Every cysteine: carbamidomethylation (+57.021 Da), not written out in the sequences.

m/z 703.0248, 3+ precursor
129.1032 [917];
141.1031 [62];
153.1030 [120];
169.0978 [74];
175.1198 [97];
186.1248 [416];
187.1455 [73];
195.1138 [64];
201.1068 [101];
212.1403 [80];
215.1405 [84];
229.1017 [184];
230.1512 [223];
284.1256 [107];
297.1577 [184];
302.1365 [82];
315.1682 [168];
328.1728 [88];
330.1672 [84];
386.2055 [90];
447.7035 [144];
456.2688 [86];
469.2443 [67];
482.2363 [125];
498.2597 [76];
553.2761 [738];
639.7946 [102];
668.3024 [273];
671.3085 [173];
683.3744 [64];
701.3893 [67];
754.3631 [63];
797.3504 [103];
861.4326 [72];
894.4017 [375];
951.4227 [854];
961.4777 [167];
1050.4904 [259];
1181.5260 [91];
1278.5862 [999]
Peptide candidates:
  GKEATLTKPMVGPEDAGSYR | very strong
Modified residues: none
Chemical formula: C90H147N25O31S
Mass error: +5.2 ppm
Backbone bonds with an ion: 15 of 19
Source protein: Izumo sperm-egg fusion protein 1 (IZUMO1, Q8IYV9)
Protein positions: 213-232
Protein's organism: Homo sapiens
Measured neutral mass: 2106.053 Da
Residues the ladder does not order: G1-K2, T5-L6, G17-Y19
Peak assignments: y12 (1278.59); y9 (951.42); y5 (553.28); b2 (186.12); y8 (894.40); y6 (668.30); y10 (1050.49); int. TK (230.15); b3-H2O (297.16); int. PM (229.10); b3 (315.17); y18^2 (961.48); y8^2 (447.70); y4 (482.24); int. GPE (284.13); y7 (797.35); y12^2 (639.79); int. PM-CO (201.11); y1 (175.12); y11 (1181.53); b4 (386.21); int. PMV (328.17); int. KPMV (456.27); int. TL (215.14); int. EAT (302.14); int. TK-H2O (212.14); b2-NH3 (169.10); int. TL-CO (187.15); y16^2 (861.43); b5-H2O (469.24); b7 (701.39); b7-H2O (683.37); y14^2 (754.36)

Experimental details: The sample is from Homo sapiens. The peptides result from digestion with trypsin. Precursors were fragmented using HCD.